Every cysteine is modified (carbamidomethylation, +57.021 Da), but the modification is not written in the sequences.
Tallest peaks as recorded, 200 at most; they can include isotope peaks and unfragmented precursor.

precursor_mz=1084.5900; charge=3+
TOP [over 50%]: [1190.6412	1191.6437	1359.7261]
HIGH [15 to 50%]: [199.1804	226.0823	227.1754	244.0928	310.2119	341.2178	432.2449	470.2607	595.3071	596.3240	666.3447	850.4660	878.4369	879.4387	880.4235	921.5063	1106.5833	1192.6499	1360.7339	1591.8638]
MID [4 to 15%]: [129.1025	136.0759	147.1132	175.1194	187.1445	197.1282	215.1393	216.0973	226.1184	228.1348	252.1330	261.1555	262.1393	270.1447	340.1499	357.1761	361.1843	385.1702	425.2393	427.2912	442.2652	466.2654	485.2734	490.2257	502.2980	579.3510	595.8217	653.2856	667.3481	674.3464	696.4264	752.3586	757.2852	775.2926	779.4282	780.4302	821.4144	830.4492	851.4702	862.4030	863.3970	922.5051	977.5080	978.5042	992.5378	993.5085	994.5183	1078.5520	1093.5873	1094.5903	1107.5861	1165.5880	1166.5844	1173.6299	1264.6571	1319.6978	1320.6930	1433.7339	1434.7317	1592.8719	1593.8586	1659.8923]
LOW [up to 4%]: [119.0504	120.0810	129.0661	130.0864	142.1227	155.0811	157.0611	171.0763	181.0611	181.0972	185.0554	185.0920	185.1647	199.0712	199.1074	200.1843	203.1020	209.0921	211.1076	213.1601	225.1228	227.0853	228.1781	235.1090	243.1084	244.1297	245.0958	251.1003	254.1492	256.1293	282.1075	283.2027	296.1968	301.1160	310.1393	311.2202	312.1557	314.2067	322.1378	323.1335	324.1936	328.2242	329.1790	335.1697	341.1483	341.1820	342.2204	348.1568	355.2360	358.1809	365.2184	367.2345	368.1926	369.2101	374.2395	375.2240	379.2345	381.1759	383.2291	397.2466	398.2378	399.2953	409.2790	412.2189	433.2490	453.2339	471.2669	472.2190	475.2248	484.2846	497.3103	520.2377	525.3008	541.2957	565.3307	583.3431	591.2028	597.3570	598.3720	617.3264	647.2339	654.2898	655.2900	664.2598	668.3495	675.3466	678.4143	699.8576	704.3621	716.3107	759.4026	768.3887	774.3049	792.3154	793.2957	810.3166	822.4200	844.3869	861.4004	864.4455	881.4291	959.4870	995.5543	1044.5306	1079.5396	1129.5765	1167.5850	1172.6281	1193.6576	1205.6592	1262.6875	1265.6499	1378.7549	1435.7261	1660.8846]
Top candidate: [Gln->pyro-Glu]-QATKDAGTIAGLNVLRIINEPTAAAIAYGLDK - 90%
Modified residues: cyclisation to pyroglutamate on the N-terminus
Monoisotopic mass: 3250.7561 Da
Precursor neutral mass: 3250.748 Da
Order taken from the database: Q1-K4, D5-R16, N19-E20
Interpreted peaks: [(147.1132, "y(1)"), (262.1393, "y(2)"), (375.2240, "y(3)"), (432.2449, "y(4)"), (595.3071, "y(5)"), (666.3447, "y(6)"), (779.4282, "y(7)"), (850.4660, "y(8)"), (921.5063, "y(9)"), (992.5378, "y(10)"), (1093.5873, "y(11)"), (1190.6412, "y(12)"), (595.8217, "y(12)^2"), (1433.7339, "y(14)"), (1659.8923, "y(16)"), (830.4492, "y(16)^2"), (412.2189, "b(4)"), (129.1025, "y(1)-H2O"), (130.0864, "y(1)-NH3"), (244.1297, "y(2)-H2O"), (1172.6281, "y(12)-H2O"), (155.0811, "a(2)"), (256.1293, "a(3)"), (244.0928, "internal DAG"), (252.1330, "internal PTA-H2O"), (270.1447, "internal PTA"), (341.1820, "internal PTAA"), (341.2178, "internal IIN"), (355.2360, "internal IAGL"), (357.1761, "internal INE"), (470.2607, "internal IINE"), (525.3008, "internal PTAAAI"), (136.0759, "Imm-Y"), (245.0958, "internal DAG iso1"), (342.2204, "internal IIN iso1"), (358.1809, "internal INE iso1"), (433.2490, "y(4) iso1"), (471.2669, "internal IINE iso1"), (596.3240, "y(12)^2 iso1"), (667.3481, "y(6) iso1"), (668.3495, "y(6) iso2"), (780.4302, "y(7) iso1"), (851.4702, "y(8) iso1"), (922.5051, "y(9) iso1"), (1094.5903, "y(11) iso1"), (1191.6437, "y(12) iso1"), (1192.6499, "y(12) iso2"), (1193.6576, "y(12) iso3"), (1434.7317, "y(14) iso1"), (1435.7261, "y(14) iso2"), (1660.8846, "y(16) iso1")]

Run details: Source species: Homo sapiens. The proteins were cleaved with trypsin. Peptides were fragmented with HCD.